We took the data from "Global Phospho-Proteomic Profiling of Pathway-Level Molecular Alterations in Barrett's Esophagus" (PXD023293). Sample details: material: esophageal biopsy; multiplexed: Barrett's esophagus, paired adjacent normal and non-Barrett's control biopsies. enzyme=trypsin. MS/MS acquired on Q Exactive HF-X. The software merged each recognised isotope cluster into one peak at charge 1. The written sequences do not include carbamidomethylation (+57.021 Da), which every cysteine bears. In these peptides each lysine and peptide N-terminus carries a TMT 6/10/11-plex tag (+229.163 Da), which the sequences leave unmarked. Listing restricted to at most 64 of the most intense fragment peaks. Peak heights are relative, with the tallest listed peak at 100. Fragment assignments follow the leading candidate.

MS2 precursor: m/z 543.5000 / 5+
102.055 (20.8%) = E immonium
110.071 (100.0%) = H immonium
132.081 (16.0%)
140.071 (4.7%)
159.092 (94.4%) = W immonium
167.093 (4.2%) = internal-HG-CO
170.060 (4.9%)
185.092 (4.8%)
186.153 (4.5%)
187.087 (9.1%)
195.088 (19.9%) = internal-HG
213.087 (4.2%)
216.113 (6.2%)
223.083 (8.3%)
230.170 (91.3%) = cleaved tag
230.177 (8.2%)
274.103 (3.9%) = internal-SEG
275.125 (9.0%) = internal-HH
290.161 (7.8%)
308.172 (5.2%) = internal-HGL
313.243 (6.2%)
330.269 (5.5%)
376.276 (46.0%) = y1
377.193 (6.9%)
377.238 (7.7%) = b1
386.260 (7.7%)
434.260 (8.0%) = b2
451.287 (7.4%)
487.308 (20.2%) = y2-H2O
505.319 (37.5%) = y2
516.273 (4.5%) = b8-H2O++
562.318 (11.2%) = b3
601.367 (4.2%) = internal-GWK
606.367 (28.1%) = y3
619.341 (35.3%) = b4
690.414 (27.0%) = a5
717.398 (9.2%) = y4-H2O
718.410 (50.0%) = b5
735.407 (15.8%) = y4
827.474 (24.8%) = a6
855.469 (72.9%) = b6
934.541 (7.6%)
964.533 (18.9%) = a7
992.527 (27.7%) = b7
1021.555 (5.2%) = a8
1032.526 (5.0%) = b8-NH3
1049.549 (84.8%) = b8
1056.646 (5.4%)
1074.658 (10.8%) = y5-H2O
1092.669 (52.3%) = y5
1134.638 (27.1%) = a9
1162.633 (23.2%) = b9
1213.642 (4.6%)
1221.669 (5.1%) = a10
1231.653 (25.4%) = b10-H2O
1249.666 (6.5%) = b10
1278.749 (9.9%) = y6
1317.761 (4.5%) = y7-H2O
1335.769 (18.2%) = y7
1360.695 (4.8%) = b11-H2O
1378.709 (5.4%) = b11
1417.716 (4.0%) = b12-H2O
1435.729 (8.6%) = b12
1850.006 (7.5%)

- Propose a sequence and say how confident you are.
  FGQGVHHGLSEGWKETEK
Posterior probability: 99%
Next best: none found

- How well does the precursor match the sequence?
  The m/z calculates to 543.4991, so the error is +1.6 ppm.

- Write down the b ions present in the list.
  b1, b2, b3, b4, b5, b6, b7, b8, b9, b10, b11 and b12.